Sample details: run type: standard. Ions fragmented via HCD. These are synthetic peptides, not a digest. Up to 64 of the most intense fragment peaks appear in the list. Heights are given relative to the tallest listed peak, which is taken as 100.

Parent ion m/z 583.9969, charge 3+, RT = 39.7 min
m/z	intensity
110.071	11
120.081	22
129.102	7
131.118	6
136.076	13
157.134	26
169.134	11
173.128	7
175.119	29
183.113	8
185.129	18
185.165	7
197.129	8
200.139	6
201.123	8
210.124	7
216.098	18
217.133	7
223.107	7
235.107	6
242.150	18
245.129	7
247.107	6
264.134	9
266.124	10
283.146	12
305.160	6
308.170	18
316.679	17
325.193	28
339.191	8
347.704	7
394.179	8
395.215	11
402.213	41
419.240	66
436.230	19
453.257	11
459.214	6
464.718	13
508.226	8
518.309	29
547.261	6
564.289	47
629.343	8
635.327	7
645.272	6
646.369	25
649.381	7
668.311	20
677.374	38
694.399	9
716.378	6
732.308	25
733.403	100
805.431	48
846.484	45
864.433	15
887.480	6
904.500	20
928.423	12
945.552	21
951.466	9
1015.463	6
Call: AVHQQLQVLSQVPFR
Assignment confidence: very high, 99%
PTMs: none; Formula: C79H128N24O21; Mass error: +0.2 ppm; Bond coverage: 11 of 14; Precursor neutral mass: 1748.969 Da; Order not fixed by the main ion series: A1-H3, P13-F14
Annotation:
110.071	11	immonium H
120.081	22	immonium F
129.102	7	?
131.118	6	?
136.076	13	?
157.134	26	?
169.134	11	int(VP-CO)
173.128	7	int(LS-CO)
175.119	29	y1
183.113	8	int(LS-H2O)
185.129	18	?
185.165	7	?
197.129	8	int(VP)
200.139	6	?
201.123	8	int(LS)
210.124	7	y3^2
216.098	18	int(SQ)
217.133	7	int(PF-CO)
223.107	7	?
235.107	6	?
242.150	18	int(QL)
245.129	7	int(PF)
247.107	6	?
264.134	9	?
266.124	10	int(HQ)
283.146	12	?
305.160	6	y2-NH3
308.170	18	b3
316.679	17	?
325.193	28	?
339.191	8	b6^2
347.704	7	?
394.179	8	?
395.215	11	?
402.213	41	y3-NH3
419.240	66	y3
436.230	19	b4
453.257	11	?
459.214	6	?
464.718	13	?
508.226	8	?
518.309	29	y4
547.261	6	b5-NH3
564.289	47	b5
629.343	8	y5-NH3
635.327	7	?
645.272	6	?
646.369	25	y5
649.381	7	a6
668.311	20	?
677.374	38	b6
694.399	9	?
716.378	6	y6-NH3
732.308	25	?
733.403	100	y6
805.431	48	b7
846.484	45	y7
864.433	15	?
887.480	6	b8-NH3
904.500	20	b8
928.423	12	?
945.552	21	y8
951.466	9	?
1015.463	6	?